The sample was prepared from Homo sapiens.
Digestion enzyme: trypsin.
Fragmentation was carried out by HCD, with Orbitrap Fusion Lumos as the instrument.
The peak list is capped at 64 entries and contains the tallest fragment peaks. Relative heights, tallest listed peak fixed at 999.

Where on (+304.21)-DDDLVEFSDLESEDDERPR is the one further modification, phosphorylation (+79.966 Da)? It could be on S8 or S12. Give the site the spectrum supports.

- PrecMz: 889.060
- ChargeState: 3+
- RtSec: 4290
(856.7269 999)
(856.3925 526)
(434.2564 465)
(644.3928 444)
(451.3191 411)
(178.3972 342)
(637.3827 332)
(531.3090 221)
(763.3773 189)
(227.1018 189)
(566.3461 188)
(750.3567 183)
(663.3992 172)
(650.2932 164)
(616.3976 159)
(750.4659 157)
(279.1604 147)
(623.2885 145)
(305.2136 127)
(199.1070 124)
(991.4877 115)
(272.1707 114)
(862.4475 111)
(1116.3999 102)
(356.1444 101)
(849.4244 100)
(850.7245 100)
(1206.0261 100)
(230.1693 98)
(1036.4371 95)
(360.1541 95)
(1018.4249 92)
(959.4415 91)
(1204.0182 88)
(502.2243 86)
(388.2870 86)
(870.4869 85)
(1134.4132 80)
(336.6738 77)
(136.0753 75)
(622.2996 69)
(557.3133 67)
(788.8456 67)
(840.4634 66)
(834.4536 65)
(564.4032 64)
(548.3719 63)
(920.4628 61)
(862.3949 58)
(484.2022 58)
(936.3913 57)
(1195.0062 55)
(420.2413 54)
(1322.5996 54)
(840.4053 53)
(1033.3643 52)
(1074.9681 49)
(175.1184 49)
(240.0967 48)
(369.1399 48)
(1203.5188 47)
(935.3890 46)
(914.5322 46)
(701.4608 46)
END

The ions y8++ at 502.2243 and y10++ at 623.2885 fit S8 and not S12. The residue carrying it is S8: (+304.21)-DDDLVEFS(+79.97)DLESEDDERPR.

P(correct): 90%
Peak identities: 856.7269 = prec-H3PO4+++ isotope; 856.3925 = prec-H3PO4+++; 763.3773 = b4; 650.2932 = b3; 279.1604 = y4++; 623.2885 = y10++; 305.2136 = intact tag; 991.4877 = b6; 272.1707 = y2; 862.4475 = b5; 959.4415 = y16-H3PO4++; 502.2243 = y8++; 336.6738 = y5++; 622.2996 = a3; 557.3133 = y4; 788.8456 = y13-H3PO4++; 834.4536 = a5; 420.2413 = b1; 1322.5996 = b9-H3PO4; 175.1184 = y1